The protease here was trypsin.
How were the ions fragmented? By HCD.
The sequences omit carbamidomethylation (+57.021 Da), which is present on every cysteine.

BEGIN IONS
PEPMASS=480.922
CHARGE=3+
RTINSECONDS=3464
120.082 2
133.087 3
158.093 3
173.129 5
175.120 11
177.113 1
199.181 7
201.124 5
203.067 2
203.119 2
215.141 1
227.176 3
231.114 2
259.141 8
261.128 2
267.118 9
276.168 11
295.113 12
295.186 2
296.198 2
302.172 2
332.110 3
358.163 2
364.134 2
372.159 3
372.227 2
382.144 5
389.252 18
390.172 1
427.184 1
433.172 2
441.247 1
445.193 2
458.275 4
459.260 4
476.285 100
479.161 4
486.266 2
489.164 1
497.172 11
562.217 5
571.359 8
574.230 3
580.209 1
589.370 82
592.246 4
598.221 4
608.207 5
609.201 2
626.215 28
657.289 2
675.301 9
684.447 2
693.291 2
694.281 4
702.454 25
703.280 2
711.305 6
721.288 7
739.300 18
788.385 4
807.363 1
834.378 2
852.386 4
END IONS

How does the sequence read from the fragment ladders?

In neutral form, the 3+ precursor at m/z 480.922 has a mass of 1439.744 Da.

We read the y series from the C-terminus, starting from water plus a proton (19.018):
y1 175.120: +156.102 = R
y2 276.168: +101.048 = T
y3 389.252: +113.084 = L/I
y4 476.285: +87.033 = S
y5 589.370: +113.085 = L/I
y6 702.454: +113.084 = L/I
Difference between MH+ and the last y ion: 738.30 = residues left unassigned

The b-ion series, read from the N-terminus, with a start of 1.007 (one proton):
b2 295.113: +294.106 = a gap consistent with F + M(+15.99), or M + Y
b3 382.144: +87.031 = S
b4 497.172: +115.028 = D
b5 626.215: +129.043 = E
b6 739.300: +113.085 = L/I
b7 852.386: +113.086 = L/I

Result: (294.106 Da)SDELLLSLTR, incomplete where a mass is shown. I and L are not distinguished.

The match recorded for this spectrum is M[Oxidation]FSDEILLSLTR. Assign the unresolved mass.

- M[Oxidation]F: calculated 294.104, observed 294.106
Peptide mass: 1439.733 Da (calculated).

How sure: secure, 99%
Annotation:
ion	m/z
y4	476.29
y5	589.37
b5	626.22
y6	702.45
b6	739.30
y3	389.25
b2	295.11
y2	276.17
b4	497.17
y1	175.12
a2	267.12
b6-CH4SO	675.30
y2-NH3	259.14
y5-H2O	571.36
b6-H2O	721.29
int. IL-CO	199.18
a6	711.31
int. LS-CO	173.13
b5-CH4SO	562.22
int. LS	201.12
b3	382.14
b5-H2O	608.21
a5	598.22
b4-H2O	479.16
b7	852.39
b7-CH4SO	788.39
y4-H2O	458.28
y4-NH3	459.26
int. SDE	332.11
y1-NH3	158.09
int. IL	227.18
y6-H2O	684.45
b2-CH4SO	231.11
int. SDEI	445.19
y5 2+	295.19
b7-H2O	834.38
F immonium	120.08
y3-NH3	372.23
int. SD	203.07
int. DEI	358.16
b4-CH4SO	433.17
b3-H2O	364.13
int. SLT	302.17
int. LT	215.14